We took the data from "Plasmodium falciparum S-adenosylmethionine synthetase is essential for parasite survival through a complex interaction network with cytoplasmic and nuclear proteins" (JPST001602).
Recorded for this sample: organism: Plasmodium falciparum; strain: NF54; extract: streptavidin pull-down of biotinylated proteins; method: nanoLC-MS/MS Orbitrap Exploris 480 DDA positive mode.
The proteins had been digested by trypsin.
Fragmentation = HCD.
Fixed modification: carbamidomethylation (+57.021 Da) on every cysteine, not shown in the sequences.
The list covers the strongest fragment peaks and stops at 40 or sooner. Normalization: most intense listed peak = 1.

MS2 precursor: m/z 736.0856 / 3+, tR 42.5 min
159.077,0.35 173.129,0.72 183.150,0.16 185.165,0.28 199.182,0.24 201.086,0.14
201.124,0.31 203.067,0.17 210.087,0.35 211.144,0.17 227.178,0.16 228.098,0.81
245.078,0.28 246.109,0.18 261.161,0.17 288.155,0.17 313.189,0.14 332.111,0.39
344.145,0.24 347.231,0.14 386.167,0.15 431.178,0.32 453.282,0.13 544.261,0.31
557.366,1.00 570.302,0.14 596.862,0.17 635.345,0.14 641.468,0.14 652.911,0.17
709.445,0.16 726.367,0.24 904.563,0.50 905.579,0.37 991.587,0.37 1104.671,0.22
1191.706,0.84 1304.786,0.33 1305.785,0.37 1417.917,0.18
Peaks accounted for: y3 at 347.231, y5 at 557.366, y8 at 904.563, y9 at 991.587, y10 at 1104.671, y11 at 1191.706, y12 at 1304.786, y12++ at 652.911, y13++ at 709.445, b2 at 159.077, b3 at 246.109, b3-H2O at 228.098, SL-CO internal at 173.129, IP-CO internal at 183.150, LI-CO internal at 199.182, SL internal at 201.124, SD internal at 203.067, IP internal at 211.144, LI internal at 227.178, DE internal at 245.078, SSL internal at 288.155, SDE internal at 332.111, DEV internal at 344.145, SDEV internal at 431.178, y12 13C at 1305.785
Candidate: ASSLSDEVLISLSPHIPISIK
Estimated confidence: very high, 99%
Also possible: nothing close
Monoisotopic mass: 2205.2256 Da
Precursor mass error: +4.2 ppm
Share of listed intensity explained: 74%